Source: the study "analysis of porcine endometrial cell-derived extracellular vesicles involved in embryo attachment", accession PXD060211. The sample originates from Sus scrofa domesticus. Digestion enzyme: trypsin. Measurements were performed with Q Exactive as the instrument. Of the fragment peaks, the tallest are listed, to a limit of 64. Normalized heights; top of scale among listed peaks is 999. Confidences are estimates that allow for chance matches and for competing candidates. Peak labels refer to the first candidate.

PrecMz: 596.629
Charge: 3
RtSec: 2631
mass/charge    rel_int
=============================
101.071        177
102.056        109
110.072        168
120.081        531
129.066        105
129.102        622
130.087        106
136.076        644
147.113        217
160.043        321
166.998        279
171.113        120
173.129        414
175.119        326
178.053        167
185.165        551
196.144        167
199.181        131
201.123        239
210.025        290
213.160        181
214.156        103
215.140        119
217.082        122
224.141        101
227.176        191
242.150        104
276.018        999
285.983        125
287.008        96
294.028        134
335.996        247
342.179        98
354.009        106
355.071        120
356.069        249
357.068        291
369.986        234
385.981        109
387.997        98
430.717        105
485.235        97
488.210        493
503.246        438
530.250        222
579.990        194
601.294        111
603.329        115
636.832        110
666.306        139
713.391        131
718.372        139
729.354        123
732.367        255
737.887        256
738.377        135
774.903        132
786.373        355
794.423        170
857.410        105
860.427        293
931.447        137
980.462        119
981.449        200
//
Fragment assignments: imm. E (102.06) | imm. F (120.08) | y1 (175.12) | b8++ (430.72) | y4 (530.25) | y5 (601.29) | b5 (603.33) | y7 (729.35) | b6 (732.37) | y8 (786.37) | y9 (857.41) | b8 (860.43)
First choice: RLDAFEAGAAGGAAPEER (high, 99%)
Mods: none | Elemental formula: C75H118N24O27 | Monoisotopic mass: 1786.8598 Da | Explained intensity: 19% | Bond coverage: 9 of 17 | From protein: FAS-associated death domain protein (FADD, A0A4X1SI57) | Protein positions: 78-95 | Taxon: Sus scrofa | Measured neutral mass: 1786.865 Da